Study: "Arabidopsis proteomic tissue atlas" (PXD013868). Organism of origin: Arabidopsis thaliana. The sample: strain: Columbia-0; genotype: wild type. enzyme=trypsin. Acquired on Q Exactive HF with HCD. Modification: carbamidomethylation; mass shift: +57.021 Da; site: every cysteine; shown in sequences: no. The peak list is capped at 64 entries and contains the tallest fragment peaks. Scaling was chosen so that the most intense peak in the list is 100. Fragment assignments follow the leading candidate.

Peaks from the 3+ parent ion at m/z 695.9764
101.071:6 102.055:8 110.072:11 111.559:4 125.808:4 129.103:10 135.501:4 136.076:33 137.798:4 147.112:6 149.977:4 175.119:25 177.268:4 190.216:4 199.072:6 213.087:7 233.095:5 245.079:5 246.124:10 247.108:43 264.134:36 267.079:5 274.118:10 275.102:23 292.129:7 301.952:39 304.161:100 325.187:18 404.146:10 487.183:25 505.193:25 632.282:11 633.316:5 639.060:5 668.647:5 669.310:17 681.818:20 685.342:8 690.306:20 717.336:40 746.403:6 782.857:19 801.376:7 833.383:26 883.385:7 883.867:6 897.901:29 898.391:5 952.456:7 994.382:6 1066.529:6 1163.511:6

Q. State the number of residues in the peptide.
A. Residues: 17.

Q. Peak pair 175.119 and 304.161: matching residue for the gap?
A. Spacing 129.042 -> glutamate (E), residue mass 129.043.

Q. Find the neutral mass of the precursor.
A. A neutral mass of 2084.907 Da follows from (m/z − 1.00728) × 3.

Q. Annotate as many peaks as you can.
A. a1 101.071, immonium E 102.055, immonium Y 136.076, y1 175.119, int. PD 213.087, int. TM 233.095, a2 264.134, b2-18 274.118, b2-17 275.102, b2 292.129, y2 304.161, b3-17 404.146, b4-17 505.193, y10(2+) 632.282, y11(2+) 681.818, y12-64(2+) 685.342, prec-17(3+) 690.306, y12(2+) 717.336, y13(2+) 782.857, y14-64(2+) 801.376, y14(2+) 833.383, y15(2+) 897.901, y8 994.382

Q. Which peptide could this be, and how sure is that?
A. QYETMAVLRPDM(+15.99)SEDER, probability 99%

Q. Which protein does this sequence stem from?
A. Small ribosomal subunit protein bS6c (RPS6, Q8VY91), residues 102 to 118; the same sequence is also encoded elsewhere (other genes: 1).

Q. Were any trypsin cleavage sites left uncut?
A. No, none.

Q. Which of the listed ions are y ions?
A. y1, y2, y8, y10, y11, y12, y13, y14 and y15.